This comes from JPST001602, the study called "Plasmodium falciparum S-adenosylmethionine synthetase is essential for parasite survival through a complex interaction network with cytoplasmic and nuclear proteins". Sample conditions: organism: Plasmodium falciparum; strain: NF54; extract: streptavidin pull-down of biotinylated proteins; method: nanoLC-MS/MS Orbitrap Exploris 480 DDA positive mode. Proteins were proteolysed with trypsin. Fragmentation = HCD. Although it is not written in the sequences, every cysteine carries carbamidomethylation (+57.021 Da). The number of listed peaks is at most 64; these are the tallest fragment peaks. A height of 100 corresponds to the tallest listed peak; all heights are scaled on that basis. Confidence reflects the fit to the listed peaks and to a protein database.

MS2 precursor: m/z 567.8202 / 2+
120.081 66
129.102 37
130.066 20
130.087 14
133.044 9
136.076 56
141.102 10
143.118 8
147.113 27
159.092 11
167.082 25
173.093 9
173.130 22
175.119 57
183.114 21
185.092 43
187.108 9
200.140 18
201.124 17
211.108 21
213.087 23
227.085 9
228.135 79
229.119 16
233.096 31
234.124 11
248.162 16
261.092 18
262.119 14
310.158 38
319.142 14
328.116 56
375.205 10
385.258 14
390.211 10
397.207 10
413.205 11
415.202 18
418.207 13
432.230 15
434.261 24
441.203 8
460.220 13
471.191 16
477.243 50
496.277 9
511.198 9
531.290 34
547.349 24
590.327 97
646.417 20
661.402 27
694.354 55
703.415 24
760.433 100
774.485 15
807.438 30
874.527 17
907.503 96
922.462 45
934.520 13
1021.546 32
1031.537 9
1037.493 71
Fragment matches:
ion	m/z
y(7)	760.43
y(5)	590.33
y(8)	907.50
b(2)	228.14
immonium F	120.08
y(1)	175.12
y(4)	477.24
y(9)	1021.55
y(6)	703.42
internal IS-CO	173.13
b(2)-NH3	211.11
internal IS-H2O	183.11
b(4)-NH3	415.20
a(2)	200.14
internal IS	201.12
b(4)	432.23
internal NFG	319.14
internal NF	262.12
y(4)-NH3	460.22
internal NF-CO	234.12
y(3)	390.21
b(3)	375.21
Rank 1: INFGIISSQR (99%)
Modified residues: none | Elemental formula: C50H83N15O15 | Theoretical neutral mass: 1133.6193 Da | Mass error: +5.8 ppm | Intensity explained: 46% | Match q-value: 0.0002 | Peptide ends: one end was not made by the enzyme | Residues whose order the peaks leave open: S8-Q9